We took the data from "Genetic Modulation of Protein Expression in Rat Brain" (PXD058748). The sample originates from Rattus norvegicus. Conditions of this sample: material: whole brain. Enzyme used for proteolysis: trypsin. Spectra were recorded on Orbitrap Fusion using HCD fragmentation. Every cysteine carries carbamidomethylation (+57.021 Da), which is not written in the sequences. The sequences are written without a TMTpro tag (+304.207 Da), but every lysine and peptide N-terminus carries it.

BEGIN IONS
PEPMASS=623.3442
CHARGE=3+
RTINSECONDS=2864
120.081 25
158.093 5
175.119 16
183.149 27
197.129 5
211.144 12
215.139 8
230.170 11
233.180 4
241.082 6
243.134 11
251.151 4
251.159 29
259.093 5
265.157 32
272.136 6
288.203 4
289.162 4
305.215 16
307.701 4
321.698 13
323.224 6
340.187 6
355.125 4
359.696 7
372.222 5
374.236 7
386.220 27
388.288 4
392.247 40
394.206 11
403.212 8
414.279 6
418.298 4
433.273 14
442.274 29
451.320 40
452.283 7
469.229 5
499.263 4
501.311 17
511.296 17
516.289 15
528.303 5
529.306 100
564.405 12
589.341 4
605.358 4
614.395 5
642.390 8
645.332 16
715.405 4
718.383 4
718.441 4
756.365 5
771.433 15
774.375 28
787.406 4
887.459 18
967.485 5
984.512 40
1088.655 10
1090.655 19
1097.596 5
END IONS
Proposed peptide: SHLELPLEENLNR
ID confidence: 99%
Other contenders: none
Mods: only the fixed ones | Calculated monoisotopic mass: 1867.0124 Da | Precursor error: -0.9 ppm | Share of listed intensity explained: 64% | Bonds covered: 11 of 12
Ions assigned:
158.093 → y1-NH3
175.119 → y1
183.149 → internal LP-CO
211.144 → internal LP
215.139 → internal LE-CO
241.082 → internal EE-H2O
243.134 → internal LE
251.151 → internal HL
259.093 → internal EE
265.157 → b2^2
272.136 → y2-NH3
289.162 → y2
305.215 → whole tag
321.698 → b3^2
340.187 → internal ELP
386.220 → b4^2
392.247 → b1
469.229 → internal PLEE
499.263 → y4-NH3
501.311 → a2
511.296 → b2-H2O
516.289 → y4
529.306 → b2
614.395 → a3
642.390 → b3
645.332 → y5
756.365 → y6-H2O
771.433 → b4
774.375 → y6
887.459 → y7
967.485 → y8-NH3
984.512 → y8
1097.596 → y9